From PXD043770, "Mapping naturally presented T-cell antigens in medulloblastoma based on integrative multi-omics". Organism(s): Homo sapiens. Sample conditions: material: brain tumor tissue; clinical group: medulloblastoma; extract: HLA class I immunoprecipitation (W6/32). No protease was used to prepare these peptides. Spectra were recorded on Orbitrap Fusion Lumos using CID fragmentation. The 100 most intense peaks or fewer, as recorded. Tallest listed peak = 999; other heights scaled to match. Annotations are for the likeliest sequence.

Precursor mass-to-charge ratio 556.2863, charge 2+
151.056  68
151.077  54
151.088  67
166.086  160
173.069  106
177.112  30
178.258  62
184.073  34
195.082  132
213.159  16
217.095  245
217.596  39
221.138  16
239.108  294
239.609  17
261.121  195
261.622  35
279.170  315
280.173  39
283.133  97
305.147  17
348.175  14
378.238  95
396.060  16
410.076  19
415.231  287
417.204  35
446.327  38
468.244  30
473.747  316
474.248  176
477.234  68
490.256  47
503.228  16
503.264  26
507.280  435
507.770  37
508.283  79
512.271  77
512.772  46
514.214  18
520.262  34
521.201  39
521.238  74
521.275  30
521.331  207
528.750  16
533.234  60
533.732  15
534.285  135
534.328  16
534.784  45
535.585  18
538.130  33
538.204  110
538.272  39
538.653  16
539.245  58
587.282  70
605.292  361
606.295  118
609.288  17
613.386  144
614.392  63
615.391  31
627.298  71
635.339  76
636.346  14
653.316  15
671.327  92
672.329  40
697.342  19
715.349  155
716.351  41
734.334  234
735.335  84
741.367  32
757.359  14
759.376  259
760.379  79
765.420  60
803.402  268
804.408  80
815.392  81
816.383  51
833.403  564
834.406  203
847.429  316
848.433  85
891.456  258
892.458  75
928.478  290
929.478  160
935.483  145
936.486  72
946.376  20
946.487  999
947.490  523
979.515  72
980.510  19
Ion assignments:
166.086,y1
279.170,y2
378.238,y3
507.280,y4
635.339,y5
477.234,b4
605.292,b5
734.334,b6
833.403,b7
946.487,b8
587.282,b5-H2O
815.392,b7-H2O
816.383,b7-NH3
928.478,b8-H2O
213.159,internal-VL
280.173,y2 M+1
508.283,y4 M+1
606.295,b5 M+1
636.346,y5 M+1
735.335,b6 M+1
834.406,b7 M+1
929.478,b8-H2O M+1
947.490,b8 M+1
Possible peptides:
1) TFDLQEVLF - 0.99
Modified residues: none
Elemental formula: C53H78N10O16
Calculated monoisotopic mass: 1110.5597 Da
Precursor error: -1.5 ppm
Intensity explained: 45%
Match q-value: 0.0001
Protein: Protein-cysteine N-palmitoyltransferase HHAT-like protein (HHATL, Q9HCP6)
Position in protein: 168-176
Protein's organism: Homo sapiens
Neutral mass: 1110.558 Da